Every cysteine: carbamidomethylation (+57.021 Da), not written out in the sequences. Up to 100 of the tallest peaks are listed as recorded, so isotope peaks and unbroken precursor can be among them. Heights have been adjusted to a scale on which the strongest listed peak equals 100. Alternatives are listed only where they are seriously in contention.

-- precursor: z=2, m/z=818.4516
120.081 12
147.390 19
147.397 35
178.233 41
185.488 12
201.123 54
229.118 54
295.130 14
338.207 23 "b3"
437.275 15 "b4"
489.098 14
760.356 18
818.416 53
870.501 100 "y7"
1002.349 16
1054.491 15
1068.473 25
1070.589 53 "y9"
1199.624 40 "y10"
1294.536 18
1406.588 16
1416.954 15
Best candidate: (-17.03)-QIIVEAEPEEIVRK (90%)
Modified residues: cyclisation to pyroglutamate on the N-terminus
Chemical formula: C73H122N18O24
Calculated mass: 1634.8879 Da
Error: +0.4 ppm
Explained intensity: 35%
Bond coverage: 4 of 13
Protein's organism: Trichoplusia ni

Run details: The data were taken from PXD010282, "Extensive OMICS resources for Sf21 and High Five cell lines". Organisms in this study: Spodoptera frugiperda and Trichoplusia ni. Sample conditions: strain: High Five; material: cells; extract: tryptic peptides, high pH reversed-phase prefractionated; method: MaxQuant Andromeda peak list, HCD FTMS. Proteins were proteolysed with trypsin. These are deconvoluted peaks, so an ion of higher charge, the precursor included, can appear at its 1+ m/z.